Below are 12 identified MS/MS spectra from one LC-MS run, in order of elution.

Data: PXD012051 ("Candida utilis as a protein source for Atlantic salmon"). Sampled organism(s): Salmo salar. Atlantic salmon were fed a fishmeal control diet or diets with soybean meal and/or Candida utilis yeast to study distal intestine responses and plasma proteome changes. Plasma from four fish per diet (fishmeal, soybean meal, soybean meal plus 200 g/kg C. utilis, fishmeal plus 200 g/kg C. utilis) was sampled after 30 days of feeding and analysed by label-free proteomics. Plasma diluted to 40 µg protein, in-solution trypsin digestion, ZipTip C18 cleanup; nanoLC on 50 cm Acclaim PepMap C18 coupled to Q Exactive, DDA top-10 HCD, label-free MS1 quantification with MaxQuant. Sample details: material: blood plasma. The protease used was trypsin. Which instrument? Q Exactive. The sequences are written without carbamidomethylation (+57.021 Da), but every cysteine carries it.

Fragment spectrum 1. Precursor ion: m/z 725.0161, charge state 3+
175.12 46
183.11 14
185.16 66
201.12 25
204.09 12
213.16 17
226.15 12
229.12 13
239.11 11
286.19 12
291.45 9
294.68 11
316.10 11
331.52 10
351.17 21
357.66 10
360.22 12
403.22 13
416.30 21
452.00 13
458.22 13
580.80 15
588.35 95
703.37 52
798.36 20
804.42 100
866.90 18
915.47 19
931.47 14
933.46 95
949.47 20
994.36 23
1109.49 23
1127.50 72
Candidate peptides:
#1 VIETHSGSSDGGLETDGDIKR [highly likely]
PTMs: none | Chemical formula: C88H145N27O37 | Mass error: -1.4 ppm | Intensity explained: 73% | Cleavages seen: 9 of 20 | Measured neutral mass: 2172.026 Da | Residues whose order the peaks leave open: V1-I2, E3-D10, G17-D18, I19-K20
Marked peaks:
- y1, 175.12
- a2, 185.16
- internal DI-CO, 201.12
- b2, 213.16
- internal DI, 229.12
- internal TH, 239.11
- y2-NH3, 286.19
- y5²⁺, 294.68
- y3, 416.30
- y8-H2O²⁺, 458.22
- y11²⁺, 580.80
- y5, 588.35
- y6, 703.37
- y7, 804.42
- y8, 933.46
- b12-H2O, 1109.49
- b12, 1127.50

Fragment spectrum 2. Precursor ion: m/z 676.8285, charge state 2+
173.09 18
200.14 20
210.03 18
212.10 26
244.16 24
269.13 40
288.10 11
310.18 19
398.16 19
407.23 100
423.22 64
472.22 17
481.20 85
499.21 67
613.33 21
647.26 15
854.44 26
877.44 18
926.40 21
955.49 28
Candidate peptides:
#1 (-17.03)-QGTQTM(+15.99)TAKPYK [highly likely]
PTMs: cyclisation to pyroglutamate on the N-terminus and oxidation on M6 | Chemical formula: C58H93N15O20S | Mass error: -1.3 ppm | Intensity explained: 58% | Cleavages seen: 4 of 11 | Measured neutral mass: 1351.642 Da | Residues whose order the peaks leave open: Q1-Q4, M6-K9, Y11-K12
Marked peaks:
- internal TA, 173.09
- internal AK, 200.14
- y2, 310.18
- b4, 398.16
- y3, 407.23
- b5-H2O, 481.20
- b5, 499.21
- y7, 854.44
- y8, 955.49

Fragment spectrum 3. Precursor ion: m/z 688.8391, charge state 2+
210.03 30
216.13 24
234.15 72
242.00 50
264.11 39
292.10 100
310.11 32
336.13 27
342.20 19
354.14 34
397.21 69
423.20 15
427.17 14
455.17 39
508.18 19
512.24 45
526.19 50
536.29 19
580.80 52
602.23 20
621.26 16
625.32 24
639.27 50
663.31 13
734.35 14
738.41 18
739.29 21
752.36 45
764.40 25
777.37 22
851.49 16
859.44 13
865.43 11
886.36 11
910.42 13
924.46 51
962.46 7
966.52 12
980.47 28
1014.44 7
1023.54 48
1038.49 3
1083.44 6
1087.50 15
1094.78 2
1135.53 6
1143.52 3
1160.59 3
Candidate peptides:
#1 TDHGDILIDYSK [almost certain]
PTMs: none | Chemical formula: C60H93N15O22 | Mass error: +1.2 ppm | Intensity explained: 59% | Cleavages seen: 9 of 11 | Measured neutral mass: 1375.664 Da | Residues whose order the peaks leave open: T1-D2, S11-K12
Marked peaks:
- y2-H2O, 216.13
- y2, 234.15
- internal DHG, 310.11
- b3-H2O, 336.13
- internal DIL, 342.20
- b3, 354.14
- y3, 397.21
- internal HGDI, 423.20
- b5-H2O, 508.18
- y4, 512.24
- b5, 526.19
- y10²⁺, 580.80
- b6-H2O, 621.26
- y5, 625.32
- b6, 639.27
- b7-H2O, 734.35
- y6, 738.41
- b7, 752.36
- y7, 851.49
- b8, 865.43
- b9-H2O, 962.46
- y8, 966.52
- b9, 980.47
- y9, 1023.54
- y10, 1160.59

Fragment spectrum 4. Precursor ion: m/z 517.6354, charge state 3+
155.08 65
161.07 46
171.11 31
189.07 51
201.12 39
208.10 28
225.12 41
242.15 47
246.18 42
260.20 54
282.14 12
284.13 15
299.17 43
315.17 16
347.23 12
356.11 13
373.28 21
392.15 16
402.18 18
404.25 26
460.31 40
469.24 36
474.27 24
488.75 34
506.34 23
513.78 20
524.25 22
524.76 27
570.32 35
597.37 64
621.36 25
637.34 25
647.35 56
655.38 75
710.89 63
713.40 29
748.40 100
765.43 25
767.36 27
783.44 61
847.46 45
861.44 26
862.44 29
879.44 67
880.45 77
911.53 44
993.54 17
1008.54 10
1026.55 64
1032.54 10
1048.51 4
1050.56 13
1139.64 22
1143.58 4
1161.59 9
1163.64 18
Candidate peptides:
#1 IQGLLDKADHSLLK [almost certain]
PTMs: none | Chemical formula: C69H119N19O21 | Mass error: +1.0 ppm | Intensity explained: 44% | Cleavages seen: 10 of 13 | Measured neutral mass: 1549.884 Da | Residues whose order the peaks leave open: I1-Q2, A8-D9, L13-K14
Marked peaks:
- internal GL, 171.11
- internal SL, 201.12
- b2-NH3, 225.12
- b2, 242.15
- y2, 260.20
- b3-NH3, 282.14
- b3, 299.17
- internal DKA, 315.17
- y3, 373.28
- y4, 460.31
- y9²⁺, 513.78
- y10²⁺, 570.32
- y5, 597.37
- y12²⁺, 655.38
- y13-NH3²⁺, 710.89
- y7-H2O, 765.43
- y7, 783.44
- y8, 911.53
- y9-H2O, 1008.54
- y9, 1026.55
- y10, 1139.64
- b11-NH3, 1161.59

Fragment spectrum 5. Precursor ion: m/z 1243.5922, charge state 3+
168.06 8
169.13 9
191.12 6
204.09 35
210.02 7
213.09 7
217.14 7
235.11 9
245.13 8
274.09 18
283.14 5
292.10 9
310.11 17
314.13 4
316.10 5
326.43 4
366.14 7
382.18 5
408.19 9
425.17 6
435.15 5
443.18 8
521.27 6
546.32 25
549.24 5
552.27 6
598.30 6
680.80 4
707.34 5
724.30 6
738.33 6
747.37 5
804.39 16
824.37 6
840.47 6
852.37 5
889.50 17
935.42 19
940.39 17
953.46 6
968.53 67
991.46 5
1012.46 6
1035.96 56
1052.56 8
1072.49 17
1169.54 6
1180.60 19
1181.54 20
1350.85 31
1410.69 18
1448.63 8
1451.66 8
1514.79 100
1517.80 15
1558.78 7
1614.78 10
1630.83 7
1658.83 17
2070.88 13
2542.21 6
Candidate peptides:
#1 RPCILSIQPDTEFTPPELDANDFHMGPELCTK [highly likely]
PTMs: only the fixed ones | Chemical formula: C162H250N42O53S3 | Mass error: +6.1 ppm | Intensity explained: 35% | Cleavages seen: 12 of 31 | Measured neutral mass: 3727.755 Da | Residues whose order the peaks leave open: R1-I7, P9-D10, T11-E12, F13-T14, P15-A20, N21-F23, P27-E28, C30-K32
Marked peaks:
- internal PDT, 314.13
- y3, 408.19
- internal PDTE, 443.18
- y4, 521.27
- y6, 747.37
- y7, 804.39
- b7, 840.47
- y8, 935.42
- b8, 968.53
- y18²⁺, 1035.96
- y9, 1072.49
- b10, 1180.60
- b12, 1410.69
- y12, 1448.63
- a14, 1630.83
- b14, 1658.83

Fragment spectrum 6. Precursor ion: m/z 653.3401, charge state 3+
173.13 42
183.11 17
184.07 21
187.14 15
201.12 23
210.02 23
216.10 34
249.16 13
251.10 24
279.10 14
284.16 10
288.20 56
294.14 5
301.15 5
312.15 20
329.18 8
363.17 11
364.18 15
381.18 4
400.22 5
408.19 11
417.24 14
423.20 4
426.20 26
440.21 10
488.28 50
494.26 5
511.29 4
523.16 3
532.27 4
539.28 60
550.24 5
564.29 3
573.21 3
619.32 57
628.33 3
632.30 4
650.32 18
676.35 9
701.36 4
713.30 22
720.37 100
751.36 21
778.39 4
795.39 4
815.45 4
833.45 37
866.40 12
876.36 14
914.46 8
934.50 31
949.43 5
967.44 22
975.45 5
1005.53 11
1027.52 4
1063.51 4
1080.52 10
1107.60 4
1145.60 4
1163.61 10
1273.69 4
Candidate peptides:
#1 (-17.03)-QVTNLQQGTATLTMAEIR [almost certain]
PTMs: cyclisation to pyroglutamate on the N-terminus | Chemical formula: C82H140N24O29S | Mass error: +2.3 ppm | Intensity explained: 67% | Cleavages seen: 12 of 17 | Measured neutral mass: 1956.998 Da | Residues whose order the peaks leave open: Q1-T3, G8-T9, I17-R18
Marked peaks:
- internal VT-CO, 173.13
- a2, 183.11
- internal VT, 201.12
- internal TN, 216.10
- a3, 284.16
- y2, 288.20
- b3-H2O, 294.14
- b3, 312.15
- internal TNL, 329.18
- y3-NH3, 400.22
- b4-H2O, 408.19
- y3, 417.24
- b4, 426.20
- y4, 488.28
- y9-H2O²⁺, 494.26
- a5, 511.29
- b5, 539.28
- y5, 619.32
- b6-NH3, 650.32
- y13-H2O²⁺, 701.36
- y6, 720.37
- b7, 795.39
- y7-H2O, 815.45
- y7, 833.45
- y8, 934.50
- y9, 1005.53
- y11-H2O, 1145.60
- y11, 1163.61

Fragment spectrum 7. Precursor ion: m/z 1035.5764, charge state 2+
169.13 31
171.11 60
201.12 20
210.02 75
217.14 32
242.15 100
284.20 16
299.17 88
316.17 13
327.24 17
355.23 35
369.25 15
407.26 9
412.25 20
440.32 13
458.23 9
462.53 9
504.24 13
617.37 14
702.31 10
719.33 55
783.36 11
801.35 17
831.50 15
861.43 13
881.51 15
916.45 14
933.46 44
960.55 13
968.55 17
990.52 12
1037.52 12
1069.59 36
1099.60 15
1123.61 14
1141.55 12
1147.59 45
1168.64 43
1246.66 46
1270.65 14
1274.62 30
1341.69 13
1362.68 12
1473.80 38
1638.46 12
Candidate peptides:
#1 AVALLEGGIVTLTLTNEGNGK [highly likely]
PTMs: none | Chemical formula: C90H156N24O31 | Mass error: +0.7 ppm | Intensity explained: 42% | Cleavages seen: 9 of 20 | Measured neutral mass: 2069.138 Da | Residues whose order the peaks leave open: A1-V2, L5-E6, G7-I9, T11-L12, T13-L14, T15-N16, E17-K21
Marked peaks:
- b2, 171.11
- b3, 242.15
- internal VAL, 284.20
- a4, 327.24
- b4, 355.23
- y5, 504.24
- y7-NH3, 702.31
- y7, 719.33
- y9-NH3, 916.45
- y9, 933.46
- y11, 1147.59
- y12, 1246.66
- y15, 1473.80

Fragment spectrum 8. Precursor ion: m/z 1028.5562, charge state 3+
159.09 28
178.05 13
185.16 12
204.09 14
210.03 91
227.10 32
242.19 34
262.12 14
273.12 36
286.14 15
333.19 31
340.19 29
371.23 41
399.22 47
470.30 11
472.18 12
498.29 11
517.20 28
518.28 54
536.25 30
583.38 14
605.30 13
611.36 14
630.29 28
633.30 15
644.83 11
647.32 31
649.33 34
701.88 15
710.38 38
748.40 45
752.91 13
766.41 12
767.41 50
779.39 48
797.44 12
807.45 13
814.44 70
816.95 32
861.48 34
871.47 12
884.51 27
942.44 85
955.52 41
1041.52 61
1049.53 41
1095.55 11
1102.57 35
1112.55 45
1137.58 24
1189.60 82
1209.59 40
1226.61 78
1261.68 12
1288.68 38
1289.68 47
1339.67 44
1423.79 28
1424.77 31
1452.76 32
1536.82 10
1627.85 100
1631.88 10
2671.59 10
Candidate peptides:
#1 IKELVDSVPAHTELVLLNAVYFNGQWK [almost certain]
PTMs: none | Chemical formula: C144H223N35O40 | Mass error: -0.8 ppm | Intensity explained: 40% | Cleavages seen: 14 of 26 | Measured neutral mass: 3082.647 Da | Residues whose order the peaks leave open: I1-K2, L4-V5, D6-V8, P9-E13, L14-V15, F22-N23, G24-Q25, W26-K27
Marked peaks:
- imm W, 159.09
- b2, 242.19
- y2, 333.19
- b3, 371.23
- internal KELV, 470.30
- y4, 518.28
- internal PAHTE, 536.25
- b5, 583.38
- internal PAHTEL, 649.33
- b13-NH3²⁺, 701.88
- b13²⁺, 710.38
- y6, 779.39
- b15-H2O²⁺, 807.45
- b8, 884.51
- y7, 942.44
- y8, 1041.52
- y9-NH3, 1095.55
- y9, 1112.55
- y10-NH3, 1209.59
- y10, 1226.61
- y11, 1339.67
- y12, 1452.76
- b15, 1631.88

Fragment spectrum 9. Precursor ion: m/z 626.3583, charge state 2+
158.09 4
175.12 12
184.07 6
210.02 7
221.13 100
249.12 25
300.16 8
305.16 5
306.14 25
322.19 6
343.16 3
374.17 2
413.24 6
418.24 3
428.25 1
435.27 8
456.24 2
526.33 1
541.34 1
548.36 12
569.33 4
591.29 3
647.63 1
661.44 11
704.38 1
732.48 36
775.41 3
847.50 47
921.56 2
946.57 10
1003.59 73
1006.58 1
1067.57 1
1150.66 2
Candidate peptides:
#1 TFGVDALLLFR [almost certain]
PTMs: none | Chemical formula: C60H94N14O15 | Mass error: -0.2 ppm | Intensity explained: 92% | Cleavages seen: 10 of 10 | Measured neutral mass: 1250.702 Da | Residues whose order the peaks leave open: none
Marked peaks:
- y1-NH3, 158.09
- y1, 175.12
- a2, 221.13
- b2, 249.12
- internal DAL, 300.16
- y2-NH3, 305.16
- b3, 306.14
- y2, 322.19
- internal GVDA, 343.16
- internal DALL, 413.24
- y3-NH3, 418.24
- y3, 435.27
- y4, 548.36
- y5, 661.44
- y6, 732.48
- y7, 847.50
- y8, 946.57
- y9, 1003.59
- y10, 1150.66

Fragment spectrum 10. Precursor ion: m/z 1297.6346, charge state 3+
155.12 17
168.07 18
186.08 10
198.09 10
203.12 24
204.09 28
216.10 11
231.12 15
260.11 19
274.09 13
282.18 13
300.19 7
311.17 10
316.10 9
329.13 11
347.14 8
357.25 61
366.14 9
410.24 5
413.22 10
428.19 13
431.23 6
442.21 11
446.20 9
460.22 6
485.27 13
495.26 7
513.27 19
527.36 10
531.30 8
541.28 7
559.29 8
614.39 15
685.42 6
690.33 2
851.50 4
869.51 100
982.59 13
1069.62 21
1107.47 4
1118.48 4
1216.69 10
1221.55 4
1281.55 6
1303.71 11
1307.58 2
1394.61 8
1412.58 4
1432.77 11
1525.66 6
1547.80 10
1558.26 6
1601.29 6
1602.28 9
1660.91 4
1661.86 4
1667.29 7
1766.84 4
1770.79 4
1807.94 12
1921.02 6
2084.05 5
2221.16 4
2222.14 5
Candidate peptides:
#1 VMQSLMSSTDNELYAHYIFLDESFSLPSASGLPLK [almost certain]
PTMs: none | Chemical formula: C175H268N40O56S2 | Mass error: +0.7 ppm | Intensity explained: 65% | Cleavages seen: 20 of 34 | Measured neutral mass: 3889.882 Da | Residues whose order the peaks leave open: V1-M2, S7-A15, H16-Y17, P27-S28, G31-L32, P33-K35
Marked peaks:
- internal QS-H2O, 198.09
- a2, 203.12
- internal QS, 216.10
- b2, 231.12
- internal MQ, 260.11
- internal MQS-H2O, 329.13
- internal MQS, 347.14
- y3, 357.25
- b4-H2O, 428.19
- b4, 446.20
- internal MQSL, 460.22
- internal PSASGL, 513.27
- y5, 527.36
- a5, 531.30
- b5-H2O, 541.28
- b5, 559.29
- y6, 614.39
- y7, 685.42
- b6, 690.33
- y9-H2O, 851.50
- y9, 869.51
- y10, 982.59
- y11, 1069.62
- y12, 1216.69
- b21-NH3²⁺, 1221.55
- y13, 1303.71
- y14, 1432.77
- y15, 1547.80
- y29²⁺, 1601.29
- y16, 1660.91
- y32²⁺, 1766.84
- y17, 1807.94
- y18, 1921.02
- y20, 2221.16

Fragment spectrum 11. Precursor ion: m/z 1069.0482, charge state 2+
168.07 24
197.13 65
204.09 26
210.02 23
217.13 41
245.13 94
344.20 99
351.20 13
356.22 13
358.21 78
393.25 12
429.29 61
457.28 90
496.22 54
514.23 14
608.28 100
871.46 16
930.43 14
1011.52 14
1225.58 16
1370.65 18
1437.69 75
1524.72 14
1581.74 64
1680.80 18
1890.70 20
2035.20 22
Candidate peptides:
#1 VPFIVGSPDDVNEFLDFVK [highly likely]
PTMs: none | Chemical formula: C101H149N21O30 | Mass error: +1.8 ppm | Intensity explained: 66% | Cleavages seen: 8 of 18 | Measured neutral mass: 2136.082 Da | Residues whose order the peaks leave open: V1-P2, P8-V11, N12-D16, F17-K19
Marked peaks:
- b2, 197.13
- internal PF-CO, 217.13
- internal PF, 245.13
- b3, 344.20
- internal PFI, 358.21
- y3, 393.25
- a4, 429.29
- b4, 457.28
- y8, 1011.52
- y12, 1437.69
- y13, 1524.72
- y14, 1581.74
- y15, 1680.80

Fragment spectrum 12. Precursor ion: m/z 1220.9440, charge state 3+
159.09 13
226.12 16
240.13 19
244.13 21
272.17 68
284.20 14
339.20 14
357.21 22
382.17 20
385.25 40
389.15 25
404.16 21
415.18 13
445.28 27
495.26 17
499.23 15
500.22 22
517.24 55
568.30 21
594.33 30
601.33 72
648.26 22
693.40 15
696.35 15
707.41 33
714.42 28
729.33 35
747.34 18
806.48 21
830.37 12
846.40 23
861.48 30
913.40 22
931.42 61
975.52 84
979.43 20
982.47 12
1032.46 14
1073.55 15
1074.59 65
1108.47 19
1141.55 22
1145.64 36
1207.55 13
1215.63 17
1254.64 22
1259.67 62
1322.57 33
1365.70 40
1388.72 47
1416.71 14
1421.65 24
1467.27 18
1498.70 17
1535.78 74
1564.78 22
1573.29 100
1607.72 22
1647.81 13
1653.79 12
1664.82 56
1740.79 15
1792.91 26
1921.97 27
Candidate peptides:
#1 KDLCPDTTPLLEDQIEKEFENAVNFISEIPR [almost certain]
PTMs: only the fixed ones | Chemical formula: C161H254N40O55S | Mass error: +2.0 ppm | Intensity explained: 64% | Cleavages seen: 23 of 30 | Measured neutral mass: 3659.810 Da | Residues whose order the peaks leave open: K1-D2, P5-D6, P9-L10, E12-D13, Q14-I15, S27-E28, P30-R31
Marked peaks:
- b2-H2O, 226.12
- b2, 244.13
- y2, 272.17
- b3-H2O, 339.20
- b3, 357.21
- y3, 385.25
- internal DLC, 389.15
- internal PDTT, 415.18
- b4-H2O, 499.23
- b4-NH3, 500.22
- b4, 517.24
- internal PLLED, 568.30
- y5, 601.33
- y6, 714.42
- b6, 729.33
- b7, 830.37
- y7, 861.48
- b8-H2O, 913.40
- b8, 931.42
- y8, 975.52
- y18-NH3²⁺, 1073.55
- y9, 1074.59
- b10, 1141.55
- y10, 1145.64
- b11, 1254.64
- y11, 1259.67
- y23²⁺, 1365.70
- y12, 1388.72
- b13, 1498.70
- y13, 1535.78
- y14-NH3, 1647.81
- y14, 1664.82
- y15, 1792.91
- y16, 1921.97